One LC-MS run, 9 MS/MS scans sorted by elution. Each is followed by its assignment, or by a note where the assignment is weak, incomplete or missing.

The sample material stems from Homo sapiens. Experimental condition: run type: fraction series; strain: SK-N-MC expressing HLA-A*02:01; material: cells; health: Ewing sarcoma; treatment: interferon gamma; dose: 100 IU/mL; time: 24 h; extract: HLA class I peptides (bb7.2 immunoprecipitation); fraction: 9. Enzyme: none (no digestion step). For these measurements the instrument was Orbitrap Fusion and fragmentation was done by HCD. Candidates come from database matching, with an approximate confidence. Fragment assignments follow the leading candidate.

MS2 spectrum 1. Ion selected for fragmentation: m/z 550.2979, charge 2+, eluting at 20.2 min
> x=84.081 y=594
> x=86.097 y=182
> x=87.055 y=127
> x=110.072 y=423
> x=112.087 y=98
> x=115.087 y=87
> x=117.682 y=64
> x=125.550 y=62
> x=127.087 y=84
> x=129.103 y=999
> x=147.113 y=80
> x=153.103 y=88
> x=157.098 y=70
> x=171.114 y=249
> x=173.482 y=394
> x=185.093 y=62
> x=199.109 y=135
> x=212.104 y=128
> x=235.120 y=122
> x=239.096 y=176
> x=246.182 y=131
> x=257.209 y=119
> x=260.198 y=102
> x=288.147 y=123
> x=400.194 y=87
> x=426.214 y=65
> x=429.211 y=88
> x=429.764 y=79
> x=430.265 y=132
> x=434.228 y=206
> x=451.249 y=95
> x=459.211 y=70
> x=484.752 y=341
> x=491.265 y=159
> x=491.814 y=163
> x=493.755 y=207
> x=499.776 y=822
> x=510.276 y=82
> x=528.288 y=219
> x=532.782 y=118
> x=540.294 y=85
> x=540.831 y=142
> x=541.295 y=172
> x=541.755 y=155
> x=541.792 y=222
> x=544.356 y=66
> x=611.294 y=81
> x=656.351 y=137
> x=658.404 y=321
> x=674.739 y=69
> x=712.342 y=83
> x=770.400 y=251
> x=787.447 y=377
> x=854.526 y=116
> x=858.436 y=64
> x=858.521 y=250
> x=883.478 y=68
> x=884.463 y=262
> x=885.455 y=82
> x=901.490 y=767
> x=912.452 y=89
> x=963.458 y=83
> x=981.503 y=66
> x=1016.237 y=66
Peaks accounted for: 260.198: y2 | 544.356: y4 | 658.404: y5 | 787.447: y6 | 901.490: y7 | 451.249: y7²⁺ | 499.776: y8²⁺ | 199.109: b2 | 712.342: b6 | 484.752: b8²⁺ | 883.478: y7-H2O | 884.463: y7-NH3 | 491.265: y8-NH3²⁺ | 171.114: a2 | 541.295: p-H2O²⁺ | 541.792: p-NH3²⁺ | 400.194: int ENR | 611.294: int PNENR | 84.081: immonium K-NH3 | 86.097: immonium L/I | 87.055: immonium N | 112.087: immonium R-NH3
Peptide: TPNENRQKL
Match confidence: 0.99

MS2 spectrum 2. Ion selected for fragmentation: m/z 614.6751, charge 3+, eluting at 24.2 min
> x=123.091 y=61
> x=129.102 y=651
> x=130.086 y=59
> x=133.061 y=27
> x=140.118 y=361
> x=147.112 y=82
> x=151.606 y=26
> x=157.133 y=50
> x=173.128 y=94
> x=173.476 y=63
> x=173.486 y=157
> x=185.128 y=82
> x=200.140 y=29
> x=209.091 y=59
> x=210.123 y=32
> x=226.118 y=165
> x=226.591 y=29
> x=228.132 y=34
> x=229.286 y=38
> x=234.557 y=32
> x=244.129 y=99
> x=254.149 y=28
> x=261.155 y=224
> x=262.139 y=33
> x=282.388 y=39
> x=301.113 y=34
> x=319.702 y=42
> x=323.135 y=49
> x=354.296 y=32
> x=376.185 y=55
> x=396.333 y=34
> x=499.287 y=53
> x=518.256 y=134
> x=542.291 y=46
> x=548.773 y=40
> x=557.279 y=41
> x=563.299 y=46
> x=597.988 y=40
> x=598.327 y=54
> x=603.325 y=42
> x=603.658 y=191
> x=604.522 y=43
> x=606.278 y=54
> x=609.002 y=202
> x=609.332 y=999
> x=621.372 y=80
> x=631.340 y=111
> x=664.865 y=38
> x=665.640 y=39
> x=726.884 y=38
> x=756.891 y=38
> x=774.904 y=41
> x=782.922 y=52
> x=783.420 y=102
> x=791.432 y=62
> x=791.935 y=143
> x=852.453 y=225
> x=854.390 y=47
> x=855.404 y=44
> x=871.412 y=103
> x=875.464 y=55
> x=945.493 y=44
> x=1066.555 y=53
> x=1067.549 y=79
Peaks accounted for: none
Peptide: not identified

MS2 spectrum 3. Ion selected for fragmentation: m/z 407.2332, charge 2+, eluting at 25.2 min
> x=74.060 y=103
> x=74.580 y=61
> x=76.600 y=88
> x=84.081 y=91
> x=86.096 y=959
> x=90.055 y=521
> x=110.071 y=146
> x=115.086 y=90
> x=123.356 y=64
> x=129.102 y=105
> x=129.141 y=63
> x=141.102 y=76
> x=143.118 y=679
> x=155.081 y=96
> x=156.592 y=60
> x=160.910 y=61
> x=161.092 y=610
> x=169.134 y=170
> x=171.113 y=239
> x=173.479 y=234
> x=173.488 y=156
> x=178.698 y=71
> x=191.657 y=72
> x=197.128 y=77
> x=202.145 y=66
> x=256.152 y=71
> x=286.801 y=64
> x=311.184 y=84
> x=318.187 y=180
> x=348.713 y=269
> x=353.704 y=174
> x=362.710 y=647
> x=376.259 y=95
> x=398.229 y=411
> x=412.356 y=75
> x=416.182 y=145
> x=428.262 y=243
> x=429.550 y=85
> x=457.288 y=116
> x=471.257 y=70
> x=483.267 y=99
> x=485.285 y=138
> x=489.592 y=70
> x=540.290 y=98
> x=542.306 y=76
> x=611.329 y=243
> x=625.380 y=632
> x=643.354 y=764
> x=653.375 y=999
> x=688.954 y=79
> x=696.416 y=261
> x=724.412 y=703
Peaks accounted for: 90.055: y1 | 161.092: y2 | 542.306: y6 | 643.354: y7 | 171.113: b2 | 428.262: b4 | 485.285: b5 | 653.375: b7 | 724.412: b8 | 362.710: b8²⁺ | 318.187: b7-H2O²⁺ | 353.704: b8-H2O²⁺ | 143.118: a2 | 457.288: a5 | 625.380: a7 | 696.416: a8 | 398.229: p-H2O²⁺ | 155.081: int GP | 311.184: int RGP | 74.060: immonium T | 86.096: immonium L/I
Peptide: GLTRGPAAA
Match confidence: 0.95

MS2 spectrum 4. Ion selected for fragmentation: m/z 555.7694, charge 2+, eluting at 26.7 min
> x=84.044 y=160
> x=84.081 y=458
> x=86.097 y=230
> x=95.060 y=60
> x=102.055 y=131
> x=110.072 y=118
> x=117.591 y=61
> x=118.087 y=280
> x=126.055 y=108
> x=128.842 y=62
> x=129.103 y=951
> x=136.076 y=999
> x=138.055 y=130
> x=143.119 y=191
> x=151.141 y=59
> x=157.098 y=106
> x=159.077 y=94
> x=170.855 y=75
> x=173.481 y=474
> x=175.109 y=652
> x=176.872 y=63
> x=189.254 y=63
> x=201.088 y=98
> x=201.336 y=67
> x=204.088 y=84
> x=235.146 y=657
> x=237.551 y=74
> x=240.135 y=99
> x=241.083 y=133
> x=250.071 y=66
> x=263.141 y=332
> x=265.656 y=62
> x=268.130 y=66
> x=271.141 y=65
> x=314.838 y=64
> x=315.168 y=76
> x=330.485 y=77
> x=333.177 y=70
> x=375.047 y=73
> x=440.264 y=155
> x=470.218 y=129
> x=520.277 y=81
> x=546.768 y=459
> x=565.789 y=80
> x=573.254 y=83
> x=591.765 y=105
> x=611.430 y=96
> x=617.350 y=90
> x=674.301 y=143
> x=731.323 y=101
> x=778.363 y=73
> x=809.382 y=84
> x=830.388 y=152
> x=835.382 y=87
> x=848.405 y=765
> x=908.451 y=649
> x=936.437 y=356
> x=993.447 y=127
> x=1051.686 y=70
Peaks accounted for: 118.087: y1 | 175.109: y2 | 333.177: y4 | 848.405: y8 | 263.141: b2 | 520.277: b4 | 778.363: b6 | 835.382: b7 | 936.437: b8 | 993.447: b9 | 157.098: y2-H2O | 315.168: y4-H2O | 573.254: y6-H2O | 830.388: y8-H2O | 235.146: a2 | 546.768: p-H2O²⁺ | 159.077: int GT | 84.044: immonium E-H2O | 84.081: immonium K-NH3 | 102.055: immonium E | 136.076: immonium Y
Peptide: YVKEEEGTGV
Match confidence: 0.95

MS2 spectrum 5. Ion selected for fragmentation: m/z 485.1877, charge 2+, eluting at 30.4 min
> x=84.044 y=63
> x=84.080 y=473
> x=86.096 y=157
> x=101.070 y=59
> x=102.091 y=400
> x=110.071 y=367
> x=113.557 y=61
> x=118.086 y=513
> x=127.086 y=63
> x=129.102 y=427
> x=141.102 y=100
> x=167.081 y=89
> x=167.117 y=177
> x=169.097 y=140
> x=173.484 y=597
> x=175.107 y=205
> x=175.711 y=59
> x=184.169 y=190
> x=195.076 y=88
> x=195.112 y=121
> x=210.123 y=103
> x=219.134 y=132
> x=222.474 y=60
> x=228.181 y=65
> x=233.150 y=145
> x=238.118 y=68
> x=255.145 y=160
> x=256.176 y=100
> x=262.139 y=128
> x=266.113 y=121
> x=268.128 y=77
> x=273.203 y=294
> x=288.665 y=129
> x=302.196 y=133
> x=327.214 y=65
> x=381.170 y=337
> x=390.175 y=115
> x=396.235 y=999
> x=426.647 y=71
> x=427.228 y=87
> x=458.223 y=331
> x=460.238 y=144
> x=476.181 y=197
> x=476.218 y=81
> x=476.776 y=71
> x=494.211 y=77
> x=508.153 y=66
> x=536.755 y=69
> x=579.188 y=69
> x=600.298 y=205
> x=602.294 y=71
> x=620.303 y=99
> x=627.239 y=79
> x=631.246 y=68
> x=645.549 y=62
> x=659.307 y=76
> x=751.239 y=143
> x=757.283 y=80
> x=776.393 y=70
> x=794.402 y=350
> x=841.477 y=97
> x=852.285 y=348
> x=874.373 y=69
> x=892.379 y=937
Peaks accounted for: none
Peptide: unassigned

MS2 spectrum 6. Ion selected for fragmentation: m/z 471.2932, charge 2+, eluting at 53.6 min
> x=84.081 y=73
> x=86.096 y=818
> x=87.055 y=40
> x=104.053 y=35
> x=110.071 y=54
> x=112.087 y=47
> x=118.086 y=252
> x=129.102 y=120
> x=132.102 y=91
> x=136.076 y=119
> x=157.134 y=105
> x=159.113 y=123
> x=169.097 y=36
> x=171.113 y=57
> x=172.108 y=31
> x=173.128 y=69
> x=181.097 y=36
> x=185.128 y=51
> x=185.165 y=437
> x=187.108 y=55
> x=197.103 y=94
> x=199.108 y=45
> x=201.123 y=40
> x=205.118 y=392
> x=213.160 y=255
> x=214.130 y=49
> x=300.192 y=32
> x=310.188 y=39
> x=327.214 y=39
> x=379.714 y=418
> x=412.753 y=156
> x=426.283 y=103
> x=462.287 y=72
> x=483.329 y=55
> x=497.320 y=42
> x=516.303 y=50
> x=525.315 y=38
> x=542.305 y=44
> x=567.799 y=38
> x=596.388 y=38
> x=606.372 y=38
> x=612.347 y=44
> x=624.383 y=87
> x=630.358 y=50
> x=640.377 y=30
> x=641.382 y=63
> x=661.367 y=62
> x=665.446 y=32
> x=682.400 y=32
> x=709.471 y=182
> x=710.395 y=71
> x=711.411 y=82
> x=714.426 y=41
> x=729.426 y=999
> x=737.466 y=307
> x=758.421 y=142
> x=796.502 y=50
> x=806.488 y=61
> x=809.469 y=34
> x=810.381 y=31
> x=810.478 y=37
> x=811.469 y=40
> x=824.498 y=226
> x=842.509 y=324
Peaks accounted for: 118.086: y1 | 205.118: y2 | 516.303: y5 | 729.426: y7 | 842.509: y8 | 213.160: b2 | 426.283: b4 | 624.383: b6 | 737.466: b7 | 824.498: b8 | 412.753: b8²⁺ | 187.108: y2-H2O | 300.192: y3-H2O | 711.411: y7-H2O | 606.372: b6-H2O | 806.488: b8-H2O | 185.165: a2 | 596.388: a6 | 709.471: a7 | 796.502: a8 | 462.287: p-H2O²⁺ | 171.113: int LG | 173.128: int LS-CO | 181.097: int PT-H2O | 199.108: int PT | 201.123: int LS | 214.130: int GR | 327.214: int LGR | 86.096: immonium L/I | 112.087: immonium R-NH3
Peptide: VLGRPTLSV
Match confidence: 0.95

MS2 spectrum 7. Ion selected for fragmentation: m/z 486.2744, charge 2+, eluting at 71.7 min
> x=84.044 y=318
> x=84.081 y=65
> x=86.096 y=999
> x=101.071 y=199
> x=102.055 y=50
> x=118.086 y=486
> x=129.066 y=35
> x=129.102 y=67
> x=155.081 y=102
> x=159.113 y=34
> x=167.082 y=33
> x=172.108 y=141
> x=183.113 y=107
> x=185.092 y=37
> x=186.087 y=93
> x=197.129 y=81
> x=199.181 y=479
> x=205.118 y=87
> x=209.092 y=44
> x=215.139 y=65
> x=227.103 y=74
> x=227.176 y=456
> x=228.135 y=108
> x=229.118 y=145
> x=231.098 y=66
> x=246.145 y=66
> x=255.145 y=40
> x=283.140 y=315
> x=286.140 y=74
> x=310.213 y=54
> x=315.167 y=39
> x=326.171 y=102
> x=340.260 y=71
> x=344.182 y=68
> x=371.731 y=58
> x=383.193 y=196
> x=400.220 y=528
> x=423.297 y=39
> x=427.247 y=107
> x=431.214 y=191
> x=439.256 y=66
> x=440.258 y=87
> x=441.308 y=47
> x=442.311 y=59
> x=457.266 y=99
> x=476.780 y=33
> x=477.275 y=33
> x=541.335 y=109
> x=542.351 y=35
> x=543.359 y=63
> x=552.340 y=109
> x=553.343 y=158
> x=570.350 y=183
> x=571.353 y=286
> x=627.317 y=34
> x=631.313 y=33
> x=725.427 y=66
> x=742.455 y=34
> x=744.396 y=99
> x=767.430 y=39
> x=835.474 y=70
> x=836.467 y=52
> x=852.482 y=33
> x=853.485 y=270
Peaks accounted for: 118.086: y1 | 205.118: y2 | 229.118: b2 | 326.171: b3 | 439.256: b4 | 552.340: b5 | 767.430: b7 | 725.427: y7-H2O | 102.055: a1 | 310.213: int VPL | 423.297: int VPLL | 84.044: immonium E-H2O | 86.096: immonium L/I
Peptide: EVPLLNTSV
Match confidence: 0.75

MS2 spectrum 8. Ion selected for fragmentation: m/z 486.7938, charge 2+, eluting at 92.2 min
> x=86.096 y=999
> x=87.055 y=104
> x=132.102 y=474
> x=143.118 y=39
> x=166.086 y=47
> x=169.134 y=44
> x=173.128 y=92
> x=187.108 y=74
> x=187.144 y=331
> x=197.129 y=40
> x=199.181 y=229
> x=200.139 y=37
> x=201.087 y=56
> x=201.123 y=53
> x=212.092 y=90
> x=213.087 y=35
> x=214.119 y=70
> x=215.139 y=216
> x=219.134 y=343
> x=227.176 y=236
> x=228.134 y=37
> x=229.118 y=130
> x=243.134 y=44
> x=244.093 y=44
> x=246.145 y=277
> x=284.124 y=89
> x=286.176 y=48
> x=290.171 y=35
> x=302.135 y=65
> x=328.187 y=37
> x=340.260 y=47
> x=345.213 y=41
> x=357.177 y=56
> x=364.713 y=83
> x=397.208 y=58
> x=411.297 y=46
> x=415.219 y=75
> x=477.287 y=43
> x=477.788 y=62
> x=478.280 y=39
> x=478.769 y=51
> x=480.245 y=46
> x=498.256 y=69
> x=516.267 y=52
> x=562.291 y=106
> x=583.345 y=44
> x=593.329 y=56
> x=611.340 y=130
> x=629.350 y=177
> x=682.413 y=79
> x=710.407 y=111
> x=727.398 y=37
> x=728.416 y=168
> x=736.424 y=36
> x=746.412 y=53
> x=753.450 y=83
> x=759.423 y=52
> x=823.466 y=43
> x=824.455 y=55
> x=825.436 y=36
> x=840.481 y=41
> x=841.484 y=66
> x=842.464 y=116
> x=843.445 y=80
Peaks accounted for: 132.102: y1 | 562.291: y5 | 746.412: y7 | 227.176: b2 | 340.260: b3 | 411.297: b4 | 841.484: b8 | 682.413: y7-CH4SO | 199.181: a2 | 477.788: p-H2O²⁺ | 478.280: p-NH3²⁺ | 86.096: immonium L/I
Peptide: ILLAPVSM[+15.9949]L
Match confidence: 0.45
Likely co-fragmented peptide: TLAETLVNL (2+), giving 215.139: b2 | 246.145: y2 | 286.176: b3 | 345.213: y3 | 415.219: b4 | 516.267: b5 | 629.350: b6 | 728.416: b7 | 759.423: y7 | 842.464: b8

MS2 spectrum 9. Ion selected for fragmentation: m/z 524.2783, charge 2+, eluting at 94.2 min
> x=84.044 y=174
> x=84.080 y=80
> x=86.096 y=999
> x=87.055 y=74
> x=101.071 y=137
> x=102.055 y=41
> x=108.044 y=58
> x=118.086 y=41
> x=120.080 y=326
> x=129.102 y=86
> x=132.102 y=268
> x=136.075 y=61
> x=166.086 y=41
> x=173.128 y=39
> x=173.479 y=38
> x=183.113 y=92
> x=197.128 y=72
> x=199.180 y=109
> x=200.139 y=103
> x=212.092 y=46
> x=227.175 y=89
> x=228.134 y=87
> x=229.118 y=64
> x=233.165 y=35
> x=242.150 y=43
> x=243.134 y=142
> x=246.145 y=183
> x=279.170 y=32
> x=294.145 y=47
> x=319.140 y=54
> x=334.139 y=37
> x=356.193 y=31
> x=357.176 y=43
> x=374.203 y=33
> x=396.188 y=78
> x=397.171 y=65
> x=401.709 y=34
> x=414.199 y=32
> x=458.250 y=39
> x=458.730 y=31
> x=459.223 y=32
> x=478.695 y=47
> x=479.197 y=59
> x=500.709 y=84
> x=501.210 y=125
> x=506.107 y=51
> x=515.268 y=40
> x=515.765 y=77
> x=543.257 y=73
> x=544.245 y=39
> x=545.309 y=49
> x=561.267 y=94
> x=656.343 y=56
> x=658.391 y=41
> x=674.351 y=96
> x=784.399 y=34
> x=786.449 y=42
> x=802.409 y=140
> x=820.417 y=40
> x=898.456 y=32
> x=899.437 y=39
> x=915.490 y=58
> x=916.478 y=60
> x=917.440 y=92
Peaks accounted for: 132.102: y1 | 246.145: y2 | 374.203: y3 | 820.417: y7 | 228.134: b2 | 414.199: b4 | 561.267: b5 | 674.351: b6 | 802.409: b7 | 229.118: y2-NH3 | 356.193: y3-H2O | 357.176: y3-NH3 | 396.188: b4-H2O | 397.171: b4-NH3 | 543.257: b5-H2O | 544.245: b5-NH3 | 656.343: b6-H2O | 784.399: b7-H2O | 101.071: a1 | 200.139: a2 | 515.268: p-H2O²⁺ | 515.765: p-NH3²⁺ | 242.150: int LQ | 334.139: int ADF | 84.044: immonium Q-NH3 | 86.096: immonium L/I | 87.055: immonium N | 120.080: immonium F
Peptide: QVADFLQNI
Match confidence: 0.95